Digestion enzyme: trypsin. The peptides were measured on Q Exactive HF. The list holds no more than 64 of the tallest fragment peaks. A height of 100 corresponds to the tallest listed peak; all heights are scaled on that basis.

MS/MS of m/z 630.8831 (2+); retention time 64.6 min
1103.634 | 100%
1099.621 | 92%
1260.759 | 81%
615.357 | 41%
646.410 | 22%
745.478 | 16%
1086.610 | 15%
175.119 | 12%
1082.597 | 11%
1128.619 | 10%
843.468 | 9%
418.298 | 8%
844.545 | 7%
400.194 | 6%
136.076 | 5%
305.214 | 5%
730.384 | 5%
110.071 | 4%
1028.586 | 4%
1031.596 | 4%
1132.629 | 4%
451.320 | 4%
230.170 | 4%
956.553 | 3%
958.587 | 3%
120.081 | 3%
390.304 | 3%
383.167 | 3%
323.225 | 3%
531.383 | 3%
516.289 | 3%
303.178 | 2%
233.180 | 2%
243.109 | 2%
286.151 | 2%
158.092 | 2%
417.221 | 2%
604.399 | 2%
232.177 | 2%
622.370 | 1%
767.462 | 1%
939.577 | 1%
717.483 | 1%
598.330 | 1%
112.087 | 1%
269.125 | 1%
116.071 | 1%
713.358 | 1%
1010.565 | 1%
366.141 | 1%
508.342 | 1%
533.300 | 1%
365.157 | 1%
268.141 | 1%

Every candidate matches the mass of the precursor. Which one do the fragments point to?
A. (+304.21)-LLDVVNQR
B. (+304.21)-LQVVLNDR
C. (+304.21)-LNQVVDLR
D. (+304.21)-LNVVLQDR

A, i.e. (+304.21)-LLDVVNQR. b and y ion matches: 13 for A, 3 for B, 3 for C and 3 for D.

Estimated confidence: 99%
Identified fragments: y1+ +R (175.12), y2+ +Q (303.18), y3+ +N (417.22), y4+ +V (516.29), y5+ +V (615.36), y6+ +D (730.38), y7+ +L (843.47), b1+ +(+304.21)-L (418.30), b2+ +L (531.38), b3+ +D (646.41), b4+ +V (745.48), b5+ +V (844.55), b6+ +N (958.59), y1-NH3+ (158.09), y2-NH3+ (286.15), y3-NH3+ (400.19), y5-NH3+ (598.33), y6-NH3+ (713.36), a1+ (390.30), a4+ (717.48), precursor-NH3++ (622.37), precursor+ (1260.76), Imm-R-NH3 (112.09), tag ion (305.21)